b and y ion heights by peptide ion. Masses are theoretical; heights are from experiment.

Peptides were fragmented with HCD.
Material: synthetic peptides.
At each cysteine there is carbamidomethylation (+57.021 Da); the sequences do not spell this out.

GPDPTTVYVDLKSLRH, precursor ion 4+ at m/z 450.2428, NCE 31
m/z 155.081, Int. 5 (b2)
m/z 156.077, Int. 16 (y1)
m/z 270.108, Int. 21 (b3)
m/z 312.178, Int. 4 (y2)
m/z 320.698, Int. 7 (y5(2+))
m/z 367.161, Int. 4 (b4)
m/z 377.240, Int. 25 (y6(2+))
m/z 377.549, Int. 5 (y9(3+))
m/z 425.262, Int. 5 (y3)
m/z 434.754, Int. 32 (y7(2+))
m/z 468.209, Int. 7 (b5)
m/z 484.288, Int. 40 (y8(2+))
m/z 512.294, Int. 38 (y4)
m/z 548.298, Int. 1 (b15(3+))
m/z 565.819, Int. 100 (y9(2+))
m/z 569.257, Int. 26 (b6)
m/z 615.354, Int. 18 (y10(2+))
m/z 640.389, Int. 20 (y5)
m/z 665.878, Int. 8 (y11(2+))
m/z 668.325, Int. 6 (b7)
m/z 716.401, Int. 1 (y12(2+))
m/z 753.473, Int. 10 (y6)
m/z 868.500, Int. 20 (y7)
m/z 967.568, Int. 4 (y8)
m/z 1130.632, Int. 1 (y9)

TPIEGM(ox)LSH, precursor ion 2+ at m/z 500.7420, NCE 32
m/z 156.077, Int. 100 (y1)
m/z 199.108, Int. 16 (b2)
m/z 243.109, Int. 21 (y2)
m/z 312.192, Int. 6 (b3)
m/z 356.193, Int. 6 (y3)
m/z 401.692, Int. 3 (y7(2+))
m/z 441.234, Int. 5 (b4)
m/z 450.218, Int. 34 (y8(2+))
m/z 503.228, Int. 2 (y4)
m/z 560.250, Int. 19 (y5)
m/z 645.291, Int. 2 (b6)
m/z 689.292, Int. 33 (y6)
m/z 802.376, Int. 21 (y7)
m/z 899.429, Int. 2 (y8)

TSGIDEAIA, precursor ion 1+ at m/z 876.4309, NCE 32
m/z 189.087, Int. 10 (b2)
m/z 203.139, Int. 10 (y2)
m/z 246.108, Int. 24 (b3)
m/z 359.193, Int. 27 (b4)
m/z 474.219, Int. 33 (b5)
m/z 603.262, Int. 30 (b6)
m/z 674.299, Int. 100 (b7)
m/z 787.383, Int. 51 (b8)

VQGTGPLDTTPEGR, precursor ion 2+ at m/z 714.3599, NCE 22
m/z 228.134, Int. 51 (b2)
m/z 232.140, Int. 7 (y2)
m/z 285.156, Int. 11 (b3)
m/z 386.203, Int. 18 (b4)
m/z 443.225, Int. 12 (b5)
m/z 458.236, Int. 38 (y4)
m/z 493.251, Int. 5 (y9(2+))
m/z 521.762, Int. 7 (y10(2+))
m/z 559.283, Int. 13 (y5)
m/z 572.286, Int. 4 (y11(2+))
m/z 600.796, Int. 56 (y12(2+))
m/z 653.362, Int. 5 (b7)
m/z 660.331, Int. 19 (y6)
m/z 664.826, Int. 30 (y13(2+))
m/z 768.389, Int. 9 (b8)
m/z 775.358, Int. 21 (y7)
m/z 869.436, Int. 4 (b9)
m/z 970.484, Int. 14 (b10)
m/z 985.495, Int. 40 (y9)
m/z 1042.516, Int. 46 (y10)
m/z 1143.564, Int. 14 (y11)
m/z 1196.579, Int. 4 (b12)
m/z 1200.585, Int. 100 (y12)

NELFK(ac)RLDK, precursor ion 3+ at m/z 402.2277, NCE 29
m/z 147.113, Int. 12 (y1)
m/z 244.093, Int. 5 (b2)
m/z 262.140, Int. 6 (y2)
m/z 266.166, Int. 7 (y4(2+))
m/z 351.219, Int. 22 (y5(2+))
m/z 375.224, Int. 2 (y3)
m/z 424.753, Int. 100 (y6(2+))
m/z 481.295, Int. 32 (y7(2+))
m/z 531.325, Int. 6 (y4)
m/z 545.816, Int. 5 (y8(2+))
m/z 701.430, Int. 14 (y5)
m/z 848.499, Int. 11 (y6)

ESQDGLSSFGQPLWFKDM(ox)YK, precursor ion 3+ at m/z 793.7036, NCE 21
m/z 217.082, Int. 3 (b2)
m/z 345.140, Int. 2 (b3)
m/z 424.205, Int. 3 (y6(2+))
m/z 457.212, Int. 1 (y3)
m/z 460.167, Int. 4 (b4)
m/z 517.244, Int. 3 (y7(2+))
m/z 622.313, Int. 16 (y9(2+))
m/z 630.273, Int. 6 (b6)
m/z 686.342, Int. 2 (y10(2+))
m/z 714.853, Int. 19 (y11(2+))
m/z 717.305, Int. 2 (b7)
m/z 788.387, Int. 28 (y12(2+))
m/z 831.903, Int. 33 (y13(2+))
m/z 847.402, Int. 2 (y6)
m/z 875.419, Int. 100 (y14(2+))
m/z 931.961, Int. 14 (y15(2+))
m/z 960.472, Int. 24 (y16(2+))
m/z 961.950, Int. 5 (b17(2+))
m/z 1017.985, Int. 27 (y17(2+))
m/z 1033.481, Int. 2 (y7)
m/z 1082.014, Int. 5 (y18(2+))
m/z 1136.485, Int. 1 (b11)
m/z 1243.618, Int. 2 (y9)

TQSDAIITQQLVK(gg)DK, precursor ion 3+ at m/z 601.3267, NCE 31
m/z 147.113, Int. 9 (y1)
m/z 230.114, Int. 94 (b2)
m/z 262.140, Int. 22 (y2)
m/z 302.177, Int. 1 (y4(2+))
m/z 317.146, Int. 6 (b3)
m/z 358.719, Int. 3 (y5(2+))
m/z 422.748, Int. 2 (y6(2+))
m/z 432.173, Int. 8 (b4)
m/z 486.777, Int. 5 (y7(2+))
m/z 503.210, Int. 29 (b5)
m/z 504.278, Int. 82 (y3)
m/z 537.301, Int. 12 (y8(2+))
m/z 593.843, Int. 9 (y9(2+))
m/z 603.346, Int. 100 (y4)
m/z 616.294, Int. 69 (b6)
m/z 685.904, Int. 2 (y11(2+))
m/z 716.430, Int. 82 (y5)
m/z 729.378, Int. 28 (b7)
m/z 770.920, Int. 2 (b13(2+))
m/z 786.933, Int. 5 (y13(2+))
m/z 830.425, Int. 5 (b8)
m/z 844.489, Int. 58 (y6)
m/z 958.484, Int. 3 (b9)
m/z 972.547, Int. 22 (y7)
m/z 1073.595, Int. 46 (y8)
m/z 1086.543, Int. 4 (b10)
m/z 1186.679, Int. 18 (y9)

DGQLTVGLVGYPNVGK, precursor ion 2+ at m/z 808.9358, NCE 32
m/z 147.113, Int. 3 (y1)
m/z 173.056, Int. 7 (b2)
m/z 204.134, Int. 16 (y2)
m/z 301.114, Int. 49 (b3)
m/z 303.203, Int. 9 (y3)
m/z 414.198, Int. 11 (b4)
m/z 417.246, Int. 3 (y4)
m/z 514.298, Int. 100 (y5)
m/z 515.246, Int. 4 (b5)
m/z 614.314, Int. 3 (b6)
m/z 671.336, Int. 5 (b7)
m/z 677.362, Int. 12 (y6)
m/z 734.383, Int. 45 (y7)
m/z 784.420, Int. 3 (b8)
m/z 833.452, Int. 25 (y8)
m/z 883.488, Int. 2 (b9)
m/z 946.536, Int. 9 (y9)
m/z 1003.557, Int. 56 (y10)
m/z 1102.625, Int. 20 (y11)
m/z 1203.673, Int. 20 (y12)
m/z 1316.757, Int. 4 (y13)

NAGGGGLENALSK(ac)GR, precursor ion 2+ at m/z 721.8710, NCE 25
m/z 175.119, Int. 3 (y1)
m/z 186.087, Int. 41 (b2)
m/z 232.140, Int. 35 (y2)
m/z 243.109, Int. 12 (b3)
m/z 300.130, Int. 14 (b4)
m/z 357.152, Int. 6 (b5)
m/z 402.246, Int. 25 (y3)
m/z 414.173, Int. 6 (b6)
m/z 489.278, Int. 87 (y4)
m/z 527.257, Int. 15 (b7)
m/z 572.309, Int. 4 (y11(2+))
m/z 600.820, Int. 15 (y12(2+))
m/z 602.362, Int. 47 (y5)
m/z 629.331, Int. 100 (y13(2+))
m/z 656.300, Int. 17 (b8)
m/z 664.849, Int. 37 (y14(2+))
m/z 673.399, Int. 34 (y6)
m/z 770.343, Int. 6 (b9)
m/z 787.442, Int. 68 (y7)
m/z 841.380, Int. 12 (b10)
m/z 916.485, Int. 97 (y8)
m/z 954.464, Int. 13 (b11)
m/z 1029.569, Int. 24 (y9)
m/z 1041.496, Int. 2 (b12)
m/z 1086.590, Int. 35 (y10)
m/z 1143.612, Int. 38 (y11)
m/z 1200.633, Int. 40 (y12)
m/z 1211.601, Int. 7 (b13)
m/z 1257.655, Int. 57 (y13)

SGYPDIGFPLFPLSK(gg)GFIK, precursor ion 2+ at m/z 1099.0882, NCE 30
m/z 147.113, Int. 2 (y1)
m/z 260.197, Int. 3 (y2)
m/z 308.124, Int. 8 (b3)
m/z 405.177, Int. 3 (b4)
m/z 407.265, Int. 2 (y3)
m/z 464.287, Int. 5 (y4)
m/z 520.204, Int. 7 (b5)
m/z 633.288, Int. 12 (b6)
m/z 680.903, Int. 5 (y11(2+))
m/z 690.309, Int. 8 (b7)
m/z 706.425, Int. 6 (y5)
m/z 793.457, Int. 10 (y6)
m/z 837.378, Int. 18 (b8)
m/z 839.490, Int. 5 (y14(2+))
m/z 945.530, Int. 40 (y16(2+))
m/z 1003.594, Int. 58 (y8)
m/z 1027.062, Int. 5 (y17(2+))
m/z 1150.662, Int. 18 (y9)
m/z 1263.746, Int. 4 (y10)
m/z 1360.799, Int. 100 (y11)
m/z 1507.867, Int. 10 (y12)
m/z 1564.889, Int. 29 (y13)

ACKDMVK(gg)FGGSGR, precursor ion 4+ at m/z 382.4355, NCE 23
m/z 160.090, Int. 7 (y3(2+))
m/z 175.119, Int. 3 (y1)
m/z 188.601, Int. 7 (y4(2+))
m/z 217.111, Int. 3 (y5(2+))
m/z 232.075, Int. 9 (b2)
m/z 232.140, Int. 19 (y2)
m/z 238.102, Int. 6 (b4(2+))
m/z 290.646, Int. 17 (y6(2+))
m/z 303.622, Int. 4 (b5(2+))
m/z 316.486, Int. 6 (b7(3+))
m/z 319.172, Int. 28 (y3)
m/z 353.157, Int. 5 (b6(2+))
m/z 360.170, Int. 3 (b3)
m/z 365.509, Int. 7 (b8(3+))
m/z 376.194, Int. 50 (y4)
m/z 384.516, Int. 3 (b9(3+))
m/z 411.714, Int. 86 (y7(2+))
m/z 432.556, Int. 3 (y11(3+))
m/z 433.215, Int. 100 (y5)
m/z 461.249, Int. 23 (y8(2+))
m/z 474.225, Int. 16 (b7(2+))
m/z 475.197, Int. 13 (b4)
m/z 485.899, Int. 17 (y12(3+))
m/z 526.769, Int. 2 (y9(2+))
m/z 547.760, Int. 5 (b8(2+))
m/z 576.270, Int. 5 (b9(2+))
m/z 580.284, Int. 50 (y6)
m/z 606.237, Int. 34 (b5)
m/z 705.306, Int. 15 (b6)
m/z 822.422, Int. 3 (y7)

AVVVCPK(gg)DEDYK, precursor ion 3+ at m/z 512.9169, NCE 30
m/z 147.113, Int. 12 (y1)
m/z 171.113, Int. 56 (b2)
m/z 270.181, Int. 12 (b3)
m/z 310.176, Int. 48 (y2)
m/z 369.250, Int. 2 (b4)
m/z 425.203, Int. 4 (y3)
m/z 456.209, Int. 2 (y6(2+))
m/z 504.735, Int. 52 (y7(2+))
m/z 554.246, Int. 8 (y4)
m/z 584.751, Int. 100 (y8(2+))
m/z 634.285, Int. 14 (y9(2+))
m/z 669.273, Int. 16 (y5)
m/z 683.819, Int. 11 (y10(2+))
m/z 911.411, Int. 7 (y6)
m/z 1008.463, Int. 89 (y7)
m/z 1168.494, Int. 31 (y8)
m/z 1267.562, Int. 3 (y9)

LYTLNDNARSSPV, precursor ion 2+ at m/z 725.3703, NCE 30
m/z 215.139, Int. 83 (y2)
m/z 277.155, Int. 48 (b2)
m/z 378.202, Int. 31 (b3)
m/z 536.773, Int. 7 (y10(2+))
m/z 545.304, Int. 8 (y5)
m/z 587.297, Int. 6 (y11(2+))
m/z 616.341, Int. 11 (y6)
m/z 730.384, Int. 15 (y7)
m/z 845.411, Int. 27 (y8)
m/z 959.454, Int. 100 (y9)
m/z 1072.538, Int. 37 (y10)
m/z 1173.586, Int. 57 (y11)
m/z 1235.601, Int. 27 (b11)
m/z 1336.649, Int. 7 (y12)

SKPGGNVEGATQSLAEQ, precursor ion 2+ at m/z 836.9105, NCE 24
m/z 147.076, Int. 100 (y1)
m/z 216.134, Int. 69 (b2)
m/z 276.119, Int. 57 (y2)
m/z 347.156, Int. 60 (y3)
m/z 460.240, Int. 20 (y4)
m/z 541.273, Int. 9 (b6)
m/z 547.272, Int. 23 (y5)
m/z 607.294, Int. 14 (b13(2+))
m/z 640.341, Int. 23 (b7)
m/z 663.836, Int. 9 (b14(2+))
m/z 699.355, Int. 40 (b15(2+))
m/z 763.876, Int. 57 (b16(2+))
m/z 769.384, Int. 23 (b8)
m/z 776.378, Int. 11 (y7)
m/z 897.442, Int. 20 (b10)
m/z 904.437, Int. 6 (y9)
m/z 998.490, Int. 26 (b11)
m/z 1126.549, Int. 34 (b12)
m/z 1213.581, Int. 26 (b13)
m/z 1326.665, Int. 77 (b14)
m/z 1397.702, Int. 97 (b15)
m/z 1457.687, Int. 49 (y15)
m/z 1526.745, Int. 46 (b16)